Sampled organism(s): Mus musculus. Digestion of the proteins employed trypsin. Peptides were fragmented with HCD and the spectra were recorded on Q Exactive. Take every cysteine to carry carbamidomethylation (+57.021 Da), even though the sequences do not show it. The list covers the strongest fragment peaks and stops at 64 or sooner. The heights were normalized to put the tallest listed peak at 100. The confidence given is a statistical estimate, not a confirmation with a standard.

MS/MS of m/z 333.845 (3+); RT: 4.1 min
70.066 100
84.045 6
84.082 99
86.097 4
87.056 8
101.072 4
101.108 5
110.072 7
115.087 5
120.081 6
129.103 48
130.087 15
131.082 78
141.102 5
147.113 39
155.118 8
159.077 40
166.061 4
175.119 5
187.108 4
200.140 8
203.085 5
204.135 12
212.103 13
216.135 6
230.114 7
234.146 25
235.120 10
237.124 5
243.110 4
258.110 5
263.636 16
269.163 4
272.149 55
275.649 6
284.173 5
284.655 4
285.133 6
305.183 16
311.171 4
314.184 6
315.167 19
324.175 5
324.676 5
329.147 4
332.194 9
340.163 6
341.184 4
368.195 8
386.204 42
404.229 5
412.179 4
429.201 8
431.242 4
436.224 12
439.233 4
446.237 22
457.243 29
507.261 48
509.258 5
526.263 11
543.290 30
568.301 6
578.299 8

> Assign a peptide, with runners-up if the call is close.
KAEGAPNQGK, high

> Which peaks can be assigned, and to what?
70.066 -> imm(P), 84.045 -> imm(E-18), 84.082 -> imm(K-17), 87.056 -> imm(N), 101.072 -> imm(Q), 101.108 -> a1, 129.103 -> y1-18, 130.087 -> y1-17, 147.113 -> y1, 187.108 -> y2-17, 200.140 -> b2, 204.135 -> y2, 212.103 -> int PN, 243.110 -> int NQ, 258.110 -> int AEG, 263.636 -> y5-17(2+), 272.149 -> y5(2+), 311.171 -> b3-18, 314.184 -> y3-18, 315.167 -> y3-17, 329.147 -> int AEGA, 332.194 -> y3, 340.163 -> int PNQ, 368.195 -> b4-18, 386.204 -> b4, 439.233 -> b5-18, 446.237 -> y4, 457.243 -> b5, 526.263 -> y5-17, 543.290 -> y5

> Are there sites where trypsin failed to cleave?
missed=1; after K1.